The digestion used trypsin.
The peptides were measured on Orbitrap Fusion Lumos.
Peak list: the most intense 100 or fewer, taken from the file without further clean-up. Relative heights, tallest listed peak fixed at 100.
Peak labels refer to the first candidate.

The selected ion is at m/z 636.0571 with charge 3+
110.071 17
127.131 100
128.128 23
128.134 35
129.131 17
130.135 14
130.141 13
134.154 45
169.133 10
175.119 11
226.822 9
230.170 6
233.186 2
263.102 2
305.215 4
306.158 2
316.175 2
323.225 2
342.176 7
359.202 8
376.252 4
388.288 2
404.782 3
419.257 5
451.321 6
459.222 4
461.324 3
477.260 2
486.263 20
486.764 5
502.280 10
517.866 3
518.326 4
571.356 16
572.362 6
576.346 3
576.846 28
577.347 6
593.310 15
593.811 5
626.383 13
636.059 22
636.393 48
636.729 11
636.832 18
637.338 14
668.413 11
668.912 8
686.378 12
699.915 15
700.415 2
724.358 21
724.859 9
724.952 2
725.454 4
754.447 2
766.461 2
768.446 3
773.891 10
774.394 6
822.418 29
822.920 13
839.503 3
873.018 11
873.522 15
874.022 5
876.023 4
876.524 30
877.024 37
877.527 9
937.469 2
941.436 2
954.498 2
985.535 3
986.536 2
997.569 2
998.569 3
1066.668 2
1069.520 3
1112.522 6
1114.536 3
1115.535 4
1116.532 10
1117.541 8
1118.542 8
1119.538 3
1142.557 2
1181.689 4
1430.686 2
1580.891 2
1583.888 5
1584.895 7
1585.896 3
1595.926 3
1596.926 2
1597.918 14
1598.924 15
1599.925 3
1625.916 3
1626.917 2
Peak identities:
reporter 127.131
reporter 128.128
reporter 128.134
reporter 129.131
reporter 130.135
reporter 130.141
reporter 134.154
y1+ 175.119
intact tag 305.215
y3-NH3+ 342.176
y3+ 359.202
b1+ 376.252
b2++ 404.782
b3++ 461.324
b4++ 517.866
y5+ 571.356
y5+ 13C 572.362
parent+++ 636.059
parent+++ 13C 636.393
parent+++ 13C2 636.729
b7++ 668.413
b7++ 13C 668.912
y6+ 686.378
b8++ 724.952
b8++ 13C 725.454
y9+ 985.535
y9+ 13C 986.536
Best candidate: [+304.2071]-AK[+304.2071]LLADDIVPSR, probability 90%
Chemical formula: C73[13C]14H150N18[15N]4O24
Theoretical neutral mass: 1905.1544 Da
Share of listed intensity explained: 43%
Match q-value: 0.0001
Residues whose order the peaks leave open: A5-D6, P10-S11